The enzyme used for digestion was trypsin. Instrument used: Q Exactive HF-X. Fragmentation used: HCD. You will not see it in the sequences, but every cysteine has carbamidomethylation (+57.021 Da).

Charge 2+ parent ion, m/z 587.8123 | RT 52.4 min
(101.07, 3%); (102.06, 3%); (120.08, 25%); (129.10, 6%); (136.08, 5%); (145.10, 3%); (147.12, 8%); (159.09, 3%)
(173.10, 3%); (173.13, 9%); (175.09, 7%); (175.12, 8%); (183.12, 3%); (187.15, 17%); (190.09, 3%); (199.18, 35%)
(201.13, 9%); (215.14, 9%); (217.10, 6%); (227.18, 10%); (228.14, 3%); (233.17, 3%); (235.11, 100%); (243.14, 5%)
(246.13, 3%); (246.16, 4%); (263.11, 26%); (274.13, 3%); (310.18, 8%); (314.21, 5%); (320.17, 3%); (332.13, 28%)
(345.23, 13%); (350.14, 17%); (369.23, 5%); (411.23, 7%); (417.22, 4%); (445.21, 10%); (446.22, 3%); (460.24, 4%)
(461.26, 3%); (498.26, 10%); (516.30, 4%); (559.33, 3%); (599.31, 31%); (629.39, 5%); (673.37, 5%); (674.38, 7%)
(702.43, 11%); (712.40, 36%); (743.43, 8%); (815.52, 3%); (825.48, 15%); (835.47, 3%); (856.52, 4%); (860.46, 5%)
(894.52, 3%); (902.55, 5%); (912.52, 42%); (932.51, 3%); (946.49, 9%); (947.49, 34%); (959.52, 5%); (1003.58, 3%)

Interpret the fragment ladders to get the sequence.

The uncharged mass of the precursor at m/z 587.8123 (2+) is 1173.610 Da.

The y ladder begins at 19.018 (water plus a proton) and is read from the C-terminus:
y1 147.12: +128.10 = K
y2 310.18: +163.06 = Y
y3 411.23: +101.05 = T
y4 498.26: +87.03 = S
y5 599.31: +101.05 = T
y6 712.40: +113.09 = L/I
y7 825.48: +113.08 = L/I
y8 912.52: +87.04 = S
Subtracting the last y ion from MH+: 262.10 = a gap consistent with D + F, or M + M

b series, N-terminal end first, starting from the mass of a proton (1.007):
b2 263.11: +262.10 = a gap consistent with D + F
b3 350.14: +87.03 = S

Partial sequence: [262.10]SLLTSTYK. L stands for leucine or isoleucine, which have the same mass.

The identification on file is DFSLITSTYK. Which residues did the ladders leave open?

The gap of 262.10 is DF, calculated 262.095.
Total: 1173.592 Da calculated, 1173.610 Da from the precursor.

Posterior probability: 99%
Interpreted peaks: 235.11 a2; 912.52 y8; 712.40 y6; 199.18 int LI-CO; 599.31 y5; 332.13 b3-H2O; 263.11 b2; 120.08 imm(F); 350.14 b3; 187.15 int IT-CO; 825.48 y7; 227.18 int LI; 445.21 b4-H2O; 498.26 y4; 173.13 int SL-CO; 201.13 int SL; 215.14 int IT; 310.18 y2; 147.12 y1; 411.23 y3; 129.10 y1-H2O; 136.08 imm(Y); 314.21 int SLI; 183.12 int SL-H2O